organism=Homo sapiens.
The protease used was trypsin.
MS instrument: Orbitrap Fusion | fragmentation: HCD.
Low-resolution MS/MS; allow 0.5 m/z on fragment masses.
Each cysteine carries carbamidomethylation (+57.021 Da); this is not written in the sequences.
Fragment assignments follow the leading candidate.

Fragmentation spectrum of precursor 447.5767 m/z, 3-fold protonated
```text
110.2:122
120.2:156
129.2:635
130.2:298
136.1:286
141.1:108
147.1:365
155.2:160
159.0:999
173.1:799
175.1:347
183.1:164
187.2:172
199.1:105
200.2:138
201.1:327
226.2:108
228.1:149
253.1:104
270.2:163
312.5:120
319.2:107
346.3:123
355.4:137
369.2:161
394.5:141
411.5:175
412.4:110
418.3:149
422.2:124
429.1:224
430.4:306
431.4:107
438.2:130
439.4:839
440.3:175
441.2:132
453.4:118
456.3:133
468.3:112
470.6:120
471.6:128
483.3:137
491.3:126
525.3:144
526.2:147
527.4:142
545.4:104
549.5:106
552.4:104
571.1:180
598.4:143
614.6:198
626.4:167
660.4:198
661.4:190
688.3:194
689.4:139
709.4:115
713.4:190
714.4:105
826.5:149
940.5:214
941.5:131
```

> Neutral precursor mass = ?
Subtract 1.00728 from the m/z and multiply the result by 3: 1339.708 Da.

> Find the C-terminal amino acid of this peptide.
Lysine, written K.

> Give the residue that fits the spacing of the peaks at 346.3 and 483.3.
For a gap of 137.0, the match is histidine (H), with residue mass 137.1.

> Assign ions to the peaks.
ion	m/z
y1 +K	147.1
y3 +AK	346.3
y4 +H	483.3
y5 +D	598.4
y6 +D	713.4
y7 +L	826.5
y8 +N	940.5
y10^2+ +SL	571.1
y11^2+ +S	614.6
b2 +LS	201.1
y1-H2O	129.2
b2-H2O	183.1
a2	173.1
imm(H)	110.2
y6 isotope	714.4
y8 isotope	941.5

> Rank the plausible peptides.
LSSLNLDDHAKK, high, 99%

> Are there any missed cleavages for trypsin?
1, C-terminal to K11.

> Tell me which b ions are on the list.
b2.